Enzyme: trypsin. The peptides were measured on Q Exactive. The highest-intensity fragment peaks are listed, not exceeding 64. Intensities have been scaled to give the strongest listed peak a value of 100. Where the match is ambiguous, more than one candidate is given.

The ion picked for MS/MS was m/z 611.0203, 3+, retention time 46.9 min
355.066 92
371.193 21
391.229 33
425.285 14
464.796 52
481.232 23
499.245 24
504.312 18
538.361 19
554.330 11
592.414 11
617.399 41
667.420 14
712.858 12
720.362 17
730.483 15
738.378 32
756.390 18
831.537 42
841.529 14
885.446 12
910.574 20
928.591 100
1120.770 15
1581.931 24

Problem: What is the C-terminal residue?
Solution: Residue: lysine (K).

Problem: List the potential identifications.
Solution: QELQLGSFPTILLFPK
Confidence: confident, 99%

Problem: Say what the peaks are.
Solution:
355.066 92 ?
371.193 21 b3
391.229 33 y3
425.285 14 ?
464.796 52 y8++
481.232 23 b4-H2O
499.245 24 b4
504.312 18 y4
538.361 19 int PTILL
554.330 11 ?
592.414 11 ?
617.399 41 y5
667.420 14 ?
712.858 12 ?
720.362 17 ?
730.483 15 y6
738.378 32 b7-H2O
756.390 18 b7
831.537 42 y7
841.529 14 ?
885.446 12 b8-H2O
910.574 20 y8-H2O
928.591 100 y8
1120.770 15 ?
1581.931 24 ?

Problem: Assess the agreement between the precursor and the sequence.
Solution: m/z (calc) = 611.0170; error = +5.4 ppm.

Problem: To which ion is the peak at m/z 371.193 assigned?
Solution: The ion observed at m/z 371.193 is b3. It represents the first 3 residues (QEL), charge 1+.